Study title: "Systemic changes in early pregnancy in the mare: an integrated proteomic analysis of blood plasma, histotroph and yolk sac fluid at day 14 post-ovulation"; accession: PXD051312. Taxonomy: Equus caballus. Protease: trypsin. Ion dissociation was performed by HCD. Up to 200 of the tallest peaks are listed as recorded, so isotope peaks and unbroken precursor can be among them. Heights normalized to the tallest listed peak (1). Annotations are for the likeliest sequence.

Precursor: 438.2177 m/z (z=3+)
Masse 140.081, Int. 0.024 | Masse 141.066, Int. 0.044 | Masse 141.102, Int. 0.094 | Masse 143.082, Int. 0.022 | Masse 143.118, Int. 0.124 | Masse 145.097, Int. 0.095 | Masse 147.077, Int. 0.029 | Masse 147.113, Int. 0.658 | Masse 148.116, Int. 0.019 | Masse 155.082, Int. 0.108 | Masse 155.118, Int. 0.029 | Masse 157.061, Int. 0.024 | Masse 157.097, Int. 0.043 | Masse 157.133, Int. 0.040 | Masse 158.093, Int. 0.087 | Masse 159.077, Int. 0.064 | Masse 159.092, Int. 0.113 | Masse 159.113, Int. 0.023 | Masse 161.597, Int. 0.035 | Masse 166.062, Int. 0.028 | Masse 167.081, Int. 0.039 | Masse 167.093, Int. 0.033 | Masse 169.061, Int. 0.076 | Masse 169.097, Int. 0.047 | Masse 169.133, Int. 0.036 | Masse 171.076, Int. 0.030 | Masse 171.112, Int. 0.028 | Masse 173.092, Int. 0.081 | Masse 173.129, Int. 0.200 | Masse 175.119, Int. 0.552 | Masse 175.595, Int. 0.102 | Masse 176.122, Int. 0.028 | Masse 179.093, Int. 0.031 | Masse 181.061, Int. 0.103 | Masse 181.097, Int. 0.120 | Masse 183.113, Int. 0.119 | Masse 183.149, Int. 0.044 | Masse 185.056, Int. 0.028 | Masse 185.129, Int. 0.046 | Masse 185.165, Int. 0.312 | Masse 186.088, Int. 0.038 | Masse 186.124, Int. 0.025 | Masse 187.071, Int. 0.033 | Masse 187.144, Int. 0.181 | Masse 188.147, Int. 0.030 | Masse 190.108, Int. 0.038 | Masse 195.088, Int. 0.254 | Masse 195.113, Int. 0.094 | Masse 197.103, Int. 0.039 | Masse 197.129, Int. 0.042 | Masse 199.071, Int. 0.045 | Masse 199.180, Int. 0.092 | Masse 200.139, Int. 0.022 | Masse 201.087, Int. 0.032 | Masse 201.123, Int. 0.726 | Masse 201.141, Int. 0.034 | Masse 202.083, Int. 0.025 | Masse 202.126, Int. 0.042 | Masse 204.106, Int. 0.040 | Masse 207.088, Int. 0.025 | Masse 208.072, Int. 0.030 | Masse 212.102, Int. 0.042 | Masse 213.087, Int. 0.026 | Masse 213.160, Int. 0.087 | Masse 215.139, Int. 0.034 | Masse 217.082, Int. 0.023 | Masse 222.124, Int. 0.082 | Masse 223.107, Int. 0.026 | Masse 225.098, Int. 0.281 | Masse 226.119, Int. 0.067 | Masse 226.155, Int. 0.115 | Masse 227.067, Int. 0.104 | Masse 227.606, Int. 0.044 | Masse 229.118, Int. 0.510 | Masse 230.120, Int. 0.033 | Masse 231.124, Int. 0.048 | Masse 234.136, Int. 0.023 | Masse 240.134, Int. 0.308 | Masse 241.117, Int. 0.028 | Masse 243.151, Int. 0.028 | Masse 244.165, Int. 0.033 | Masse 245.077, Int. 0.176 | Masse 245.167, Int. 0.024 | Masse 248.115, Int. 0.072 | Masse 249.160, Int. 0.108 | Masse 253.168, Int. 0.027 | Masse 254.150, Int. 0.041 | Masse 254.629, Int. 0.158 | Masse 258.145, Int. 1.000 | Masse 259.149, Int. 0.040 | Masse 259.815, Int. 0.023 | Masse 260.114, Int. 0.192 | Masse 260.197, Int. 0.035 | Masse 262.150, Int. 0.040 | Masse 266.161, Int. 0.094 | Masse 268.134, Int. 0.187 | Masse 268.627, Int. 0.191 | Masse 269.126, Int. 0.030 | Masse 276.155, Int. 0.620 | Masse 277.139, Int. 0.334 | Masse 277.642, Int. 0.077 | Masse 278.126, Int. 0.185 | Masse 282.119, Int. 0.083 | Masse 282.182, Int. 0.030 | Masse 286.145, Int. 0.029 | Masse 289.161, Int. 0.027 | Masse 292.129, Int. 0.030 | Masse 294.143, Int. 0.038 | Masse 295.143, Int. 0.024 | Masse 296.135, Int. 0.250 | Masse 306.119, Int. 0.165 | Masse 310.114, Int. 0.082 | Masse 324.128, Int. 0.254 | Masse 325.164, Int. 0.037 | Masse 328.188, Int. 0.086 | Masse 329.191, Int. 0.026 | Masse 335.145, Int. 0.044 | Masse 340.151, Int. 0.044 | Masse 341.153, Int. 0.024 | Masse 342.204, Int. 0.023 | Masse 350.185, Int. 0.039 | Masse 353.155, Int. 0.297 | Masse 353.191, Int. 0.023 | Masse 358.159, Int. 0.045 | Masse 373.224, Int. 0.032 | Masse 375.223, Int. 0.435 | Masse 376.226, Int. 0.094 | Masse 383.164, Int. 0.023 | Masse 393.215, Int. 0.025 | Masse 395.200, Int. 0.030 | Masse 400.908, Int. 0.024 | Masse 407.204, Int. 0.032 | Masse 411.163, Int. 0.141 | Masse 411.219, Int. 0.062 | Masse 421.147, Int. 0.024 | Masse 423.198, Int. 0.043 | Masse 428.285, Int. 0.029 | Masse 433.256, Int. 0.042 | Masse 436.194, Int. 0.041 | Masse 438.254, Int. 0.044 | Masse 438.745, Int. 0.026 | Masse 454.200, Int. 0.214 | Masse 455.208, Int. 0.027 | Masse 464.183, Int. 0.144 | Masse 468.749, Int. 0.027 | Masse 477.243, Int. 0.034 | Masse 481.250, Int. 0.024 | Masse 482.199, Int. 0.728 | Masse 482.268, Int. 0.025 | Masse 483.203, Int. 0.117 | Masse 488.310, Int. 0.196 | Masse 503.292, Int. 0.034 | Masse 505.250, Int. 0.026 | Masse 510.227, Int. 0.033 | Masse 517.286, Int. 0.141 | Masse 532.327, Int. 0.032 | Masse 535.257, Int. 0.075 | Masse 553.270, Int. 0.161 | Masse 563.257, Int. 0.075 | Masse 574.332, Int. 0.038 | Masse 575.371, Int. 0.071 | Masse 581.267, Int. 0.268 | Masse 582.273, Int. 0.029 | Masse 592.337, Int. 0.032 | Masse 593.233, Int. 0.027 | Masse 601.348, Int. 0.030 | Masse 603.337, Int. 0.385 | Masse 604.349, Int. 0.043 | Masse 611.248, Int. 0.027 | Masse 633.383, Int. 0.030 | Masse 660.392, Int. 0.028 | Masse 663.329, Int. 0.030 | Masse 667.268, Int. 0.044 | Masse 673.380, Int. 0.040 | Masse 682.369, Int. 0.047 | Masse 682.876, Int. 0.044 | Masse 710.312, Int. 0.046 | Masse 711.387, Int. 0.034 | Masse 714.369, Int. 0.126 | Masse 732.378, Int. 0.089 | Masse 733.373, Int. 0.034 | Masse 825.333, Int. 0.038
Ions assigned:
147.113 → y1
276.155 → y2
375.223 → y3
488.310 → y4
603.337 → y5
732.378 → y6
159.077 → b2
296.135 → b3
353.155 → b4
482.199 → b5
581.267 → b6
710.312 → b7
825.333 → b8
258.145 → y2-H2O
714.369 → y6-H2O
141.066 → b2-H2O
278.126 → b3-H2O
335.145 → b4-H2O
563.257 → b6-H2O
325.164 → a4
553.270 → a6
282.119 → int(SHG)
306.119 → int(HGE-H2O)
324.128 → int(HGE)
328.188 → int(DLV)
340.151 → int(EVE-H2O)
342.204 → int(LVE)
358.159 → int(EVE)
411.163 → int(SHGE)
423.198 → int(HGEV)
148.116 → y1 M+1
259.149 → y2-H2O M+1
329.191 → int(DLV) M+1
376.226 → y3 M+1
483.203 → b5 M+1
582.273 → b6 M+1
Candidate: ASHGEVEDLVEK (near certain)
Modified residues: none; Theoretical neutral mass: 1311.6307 Da; Error: +0.5 ppm; Bonds covered: 10 of 11; Species: Equus caballus; Observed mass: 1311.631 Da; Residues the ladder does not order: A1-S2